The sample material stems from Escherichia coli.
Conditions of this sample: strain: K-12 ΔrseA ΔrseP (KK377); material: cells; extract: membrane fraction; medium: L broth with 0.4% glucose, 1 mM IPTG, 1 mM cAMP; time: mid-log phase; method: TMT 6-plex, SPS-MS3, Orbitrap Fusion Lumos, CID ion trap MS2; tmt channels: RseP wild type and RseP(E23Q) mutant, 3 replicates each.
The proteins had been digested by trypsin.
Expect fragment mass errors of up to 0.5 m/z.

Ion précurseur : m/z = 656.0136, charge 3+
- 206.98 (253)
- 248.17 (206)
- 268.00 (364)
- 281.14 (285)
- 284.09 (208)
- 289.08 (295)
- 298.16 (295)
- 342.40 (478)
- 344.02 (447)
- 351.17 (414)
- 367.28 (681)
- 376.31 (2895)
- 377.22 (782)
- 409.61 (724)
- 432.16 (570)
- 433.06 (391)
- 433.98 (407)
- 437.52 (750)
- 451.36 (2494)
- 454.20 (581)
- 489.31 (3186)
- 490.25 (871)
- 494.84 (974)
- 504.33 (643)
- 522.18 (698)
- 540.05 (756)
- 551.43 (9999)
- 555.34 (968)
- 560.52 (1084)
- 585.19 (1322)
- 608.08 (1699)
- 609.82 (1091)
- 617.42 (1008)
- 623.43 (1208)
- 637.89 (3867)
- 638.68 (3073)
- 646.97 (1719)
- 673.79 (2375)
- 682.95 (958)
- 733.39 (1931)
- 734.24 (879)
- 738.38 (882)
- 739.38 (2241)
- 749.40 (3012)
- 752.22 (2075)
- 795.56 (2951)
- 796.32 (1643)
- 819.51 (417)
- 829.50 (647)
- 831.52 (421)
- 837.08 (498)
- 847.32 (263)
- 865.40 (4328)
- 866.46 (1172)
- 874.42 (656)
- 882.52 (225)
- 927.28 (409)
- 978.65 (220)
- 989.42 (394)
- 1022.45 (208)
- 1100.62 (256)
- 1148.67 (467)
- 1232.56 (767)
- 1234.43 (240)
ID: [TMT6plex]-M[Oxidation]QQLQNIIETAFER
Assignment confidence: 0.99
Matched intensity: 45%
Backbone bonds with an ion: 8 of 13
Organism: Escherichia coli
Stretches of unproven order: Q2-Q5, F12-R14
Assignments: y_3 (451.36), y_8++ (489.31), b_6++ (494.84), y_4-H2O (504.33), y_4 (522.18), b_7++ (551.43), b_8++ (608.08), y_5 (623.43), b_11-H2O++ (749.40), y_6 (752.22), y_13++ (795.56), y_7 (865.40), y_7 M+1 (866.46), b_5 (874.42), y_8 (978.65)